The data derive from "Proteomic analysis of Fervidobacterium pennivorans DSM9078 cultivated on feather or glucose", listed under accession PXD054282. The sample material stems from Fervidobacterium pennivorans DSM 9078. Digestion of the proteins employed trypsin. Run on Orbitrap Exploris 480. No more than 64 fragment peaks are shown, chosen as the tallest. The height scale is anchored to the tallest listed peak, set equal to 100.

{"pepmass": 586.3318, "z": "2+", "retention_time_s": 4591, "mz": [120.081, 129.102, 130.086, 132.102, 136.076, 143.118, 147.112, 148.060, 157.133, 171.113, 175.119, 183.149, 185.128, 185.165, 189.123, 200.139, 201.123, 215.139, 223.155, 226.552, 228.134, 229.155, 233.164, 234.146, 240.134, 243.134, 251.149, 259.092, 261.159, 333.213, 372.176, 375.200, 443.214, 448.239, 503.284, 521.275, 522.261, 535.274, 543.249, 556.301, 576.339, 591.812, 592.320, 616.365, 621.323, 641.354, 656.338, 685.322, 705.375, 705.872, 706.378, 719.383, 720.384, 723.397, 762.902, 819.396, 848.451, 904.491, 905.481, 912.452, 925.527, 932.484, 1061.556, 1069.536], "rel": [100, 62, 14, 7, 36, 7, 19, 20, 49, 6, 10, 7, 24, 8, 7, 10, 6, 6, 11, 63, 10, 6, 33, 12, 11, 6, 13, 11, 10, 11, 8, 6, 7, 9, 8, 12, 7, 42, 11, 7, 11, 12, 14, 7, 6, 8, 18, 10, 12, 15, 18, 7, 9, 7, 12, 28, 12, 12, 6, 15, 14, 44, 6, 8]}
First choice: ALEELLKQVE (more likely than not, 80%); else something unlisted (less likely, 20%)
Measured neutral mass: 1170.649 Da
Ion assignments:
- y1, 148.060
- y4, 503.284
- y5, 616.365
- b2, 185.128
- b4, 443.214
- b5, 556.301
- b8, 925.527
- a2, 157.133